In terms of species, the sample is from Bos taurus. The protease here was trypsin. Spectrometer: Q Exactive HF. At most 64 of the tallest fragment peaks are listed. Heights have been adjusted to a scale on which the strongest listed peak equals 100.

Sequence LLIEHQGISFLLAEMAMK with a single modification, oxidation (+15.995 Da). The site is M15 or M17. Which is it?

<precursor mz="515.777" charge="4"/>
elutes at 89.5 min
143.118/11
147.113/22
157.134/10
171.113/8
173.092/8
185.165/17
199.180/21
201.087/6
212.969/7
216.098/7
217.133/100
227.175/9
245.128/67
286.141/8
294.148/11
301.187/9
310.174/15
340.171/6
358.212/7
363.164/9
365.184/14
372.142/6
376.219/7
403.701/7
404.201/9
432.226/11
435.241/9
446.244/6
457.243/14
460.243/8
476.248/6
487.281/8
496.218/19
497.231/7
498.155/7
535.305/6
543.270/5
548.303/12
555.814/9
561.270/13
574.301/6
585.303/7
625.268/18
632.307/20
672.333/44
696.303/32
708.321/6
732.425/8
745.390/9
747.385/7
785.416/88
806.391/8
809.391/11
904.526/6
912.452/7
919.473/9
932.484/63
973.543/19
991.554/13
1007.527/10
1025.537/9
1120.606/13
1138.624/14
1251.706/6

The signal assigned to y2 at 294.148 and y3 at 365.184 is compatible with M17 and not with M15. Modified at M17: LLIEHQGISFLLAEMAM(+15.99)K.

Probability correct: 99%
Labelled peaks: 147.113 (y1) | 199.180 (a2) | 227.175 (b2) | 294.148 (y2) | 301.187 (y3-CH4SO) | 365.184 (y3) | 432.226 (y4-CH4SO) | 487.281 (b9-H2O^2+) | 561.270 (y5-CH4SO) | 625.268 (y5) | 632.307 (y6-CH4SO) | 696.303 (y6) | 745.390 (y7-CH4SO) | 809.391 (y7) | 904.526 (b8) | 973.543 (b9-H2O) | 991.554 (b9) | 1120.606 (b10-H2O) | 1138.624 (b10) | 1251.706 (b11)